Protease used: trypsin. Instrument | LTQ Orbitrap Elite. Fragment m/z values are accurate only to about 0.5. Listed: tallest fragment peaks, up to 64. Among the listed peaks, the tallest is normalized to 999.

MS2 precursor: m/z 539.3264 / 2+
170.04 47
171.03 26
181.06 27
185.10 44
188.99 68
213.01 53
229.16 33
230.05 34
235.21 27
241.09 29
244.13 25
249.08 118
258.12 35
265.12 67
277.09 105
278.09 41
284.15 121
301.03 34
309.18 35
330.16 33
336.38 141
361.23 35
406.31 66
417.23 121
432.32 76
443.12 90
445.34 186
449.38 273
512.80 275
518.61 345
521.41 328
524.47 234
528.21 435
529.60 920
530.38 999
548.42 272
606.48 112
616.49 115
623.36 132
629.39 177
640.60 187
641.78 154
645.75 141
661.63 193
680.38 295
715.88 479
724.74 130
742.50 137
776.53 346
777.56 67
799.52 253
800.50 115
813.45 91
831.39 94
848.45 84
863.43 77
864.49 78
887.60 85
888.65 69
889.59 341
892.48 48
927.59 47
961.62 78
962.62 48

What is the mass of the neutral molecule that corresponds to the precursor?
1076.638 Da, i.e. (m/z − 1.00728) × 2.

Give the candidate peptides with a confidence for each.
STLDIVLANK(+4.03)
Probability: 99%

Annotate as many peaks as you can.
b2 188.99, y2 265.12, b3-H2O 284.15, y3 336.38, b4 417.23, y4-NH3 432.32, y8++ 445.34, y4 449.38, y5 548.42, b6 629.39, y6 661.63, b7 742.50, y7 776.53, y7 13C 777.56, b8 813.45, y8 889.59, b9 927.59

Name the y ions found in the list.
y2, y3, y4, y5, y6, y7 and y8.

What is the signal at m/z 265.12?
The ion at m/z 265.12 is y2, corresponding to the last 2 residues (NK), charge 1+.

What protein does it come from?
Ribonucleoside-diphosphate reductase large subunit (RRM1, P23921), residues 119 to 128.

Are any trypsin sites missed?
No site was missed.